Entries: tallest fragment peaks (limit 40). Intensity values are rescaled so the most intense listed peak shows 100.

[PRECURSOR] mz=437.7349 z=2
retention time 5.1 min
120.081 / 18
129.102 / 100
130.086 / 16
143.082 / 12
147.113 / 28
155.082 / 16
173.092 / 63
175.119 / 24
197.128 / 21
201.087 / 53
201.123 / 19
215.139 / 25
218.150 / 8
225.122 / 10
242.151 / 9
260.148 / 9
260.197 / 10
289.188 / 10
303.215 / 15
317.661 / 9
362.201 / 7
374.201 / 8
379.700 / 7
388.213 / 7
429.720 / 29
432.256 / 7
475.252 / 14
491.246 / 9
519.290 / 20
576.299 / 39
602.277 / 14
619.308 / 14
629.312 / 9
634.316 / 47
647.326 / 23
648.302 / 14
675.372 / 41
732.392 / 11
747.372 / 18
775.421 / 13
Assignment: AALQETNK
P(correct): 90%
PTMs: none; Chemical formula: C36H63N11O14; Calculated mass: 873.4556 Da; Cleavages seen: 5 of 7; Order not shown by the fragments: T6-N7
What each peak is:
129.102 → y1-H2O
130.086 → y1-NH3
143.082 → b2
147.113 → y1
362.201 → y3
491.246 → y4
602.277 → y5-NH3
619.308 → y5
732.392 → y6
Probably mixed in: AEVTGEAAK (2+, m/z 438.23): b2 201.087, y2 218.150, y3 289.188, y5 475.252, y6 576.299, y7 675.372

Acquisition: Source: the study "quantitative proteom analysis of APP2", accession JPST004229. In terms of species, the sample is from Arabidopsis thaliana. The peptides result from digestion with trypsin. Instrument used: Orbitrap Exploris 480. Fragmentation used: HCD.